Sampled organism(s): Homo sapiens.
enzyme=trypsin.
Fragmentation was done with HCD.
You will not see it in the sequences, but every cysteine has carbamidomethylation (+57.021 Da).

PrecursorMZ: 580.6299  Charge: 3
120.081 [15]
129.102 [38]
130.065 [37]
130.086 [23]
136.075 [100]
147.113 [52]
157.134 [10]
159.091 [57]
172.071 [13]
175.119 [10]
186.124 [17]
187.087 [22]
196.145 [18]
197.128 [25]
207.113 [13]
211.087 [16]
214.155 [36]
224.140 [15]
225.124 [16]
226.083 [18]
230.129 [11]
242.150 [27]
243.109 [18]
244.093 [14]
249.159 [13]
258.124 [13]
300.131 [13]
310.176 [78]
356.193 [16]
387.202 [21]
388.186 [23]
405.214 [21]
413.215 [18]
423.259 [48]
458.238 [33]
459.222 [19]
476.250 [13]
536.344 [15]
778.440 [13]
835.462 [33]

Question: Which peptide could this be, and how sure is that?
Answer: QLYAWNEGNQIIYK
Estimated probability: 0.99

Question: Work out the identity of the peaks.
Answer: 147.113 -> y1, 310.176 -> y2, 423.259 -> y3, 536.344 -> y4, 778.440 -> y6, 835.462 -> y7, 242.150 -> b2, 405.214 -> b3, 476.250 -> b4, 129.102 -> y1-H2O, 130.086 -> y1-NH3, 224.140 -> b2-H2O, 225.124 -> b2-NH3, 387.202 -> b3-H2O, 388.186 -> b3-NH3, 458.238 -> b4-H2O, 459.222 -> b4-NH3, 214.155 -> a2, 172.071 -> int(GN), 226.083 -> int(NE-H2O), 230.129 -> int(AW-CO), 243.109 -> int(NQ), 244.093 -> int(NE), 258.124 -> int(AW), 300.131 -> int(GNQ), 356.193 -> int(NQI), 413.215 -> int(GNQI), 136.075 -> imm. Y, 159.091 -> imm. W

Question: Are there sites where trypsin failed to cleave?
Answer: None present.